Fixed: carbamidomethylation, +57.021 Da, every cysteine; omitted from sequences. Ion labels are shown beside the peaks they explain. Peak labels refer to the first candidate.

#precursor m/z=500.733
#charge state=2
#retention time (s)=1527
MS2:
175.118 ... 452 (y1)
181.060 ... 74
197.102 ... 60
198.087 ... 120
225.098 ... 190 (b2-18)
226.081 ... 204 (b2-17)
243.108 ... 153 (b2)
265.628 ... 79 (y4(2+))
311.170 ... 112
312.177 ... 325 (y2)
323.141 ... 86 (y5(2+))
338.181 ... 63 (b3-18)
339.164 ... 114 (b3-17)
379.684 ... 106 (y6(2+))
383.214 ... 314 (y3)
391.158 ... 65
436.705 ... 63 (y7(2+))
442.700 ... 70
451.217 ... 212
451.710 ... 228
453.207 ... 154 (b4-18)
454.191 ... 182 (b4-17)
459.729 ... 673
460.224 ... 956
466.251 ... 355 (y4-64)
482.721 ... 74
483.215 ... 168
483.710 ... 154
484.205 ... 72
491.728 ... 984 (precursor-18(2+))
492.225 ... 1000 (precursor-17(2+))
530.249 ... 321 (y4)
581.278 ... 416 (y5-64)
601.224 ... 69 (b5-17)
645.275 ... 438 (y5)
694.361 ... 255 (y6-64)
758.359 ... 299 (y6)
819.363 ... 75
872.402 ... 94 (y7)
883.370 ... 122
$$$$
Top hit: QNLDM(+15.99)AHR
P(correct): 99%
PTMs: oxidation on M5 | Molecular formula: C39H65N15O14S | Theoretical neutral mass: 999.4556 Da | Explained intensity: 67% | Bond coverage: 7 of 7 | Protein: Putative RNA-binding protein 15B (RBM15B, Q8NDT2) | Neutral mass: 999.451 Da

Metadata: Biological source: Homo sapiens. The data were collected using HCD fragmentation.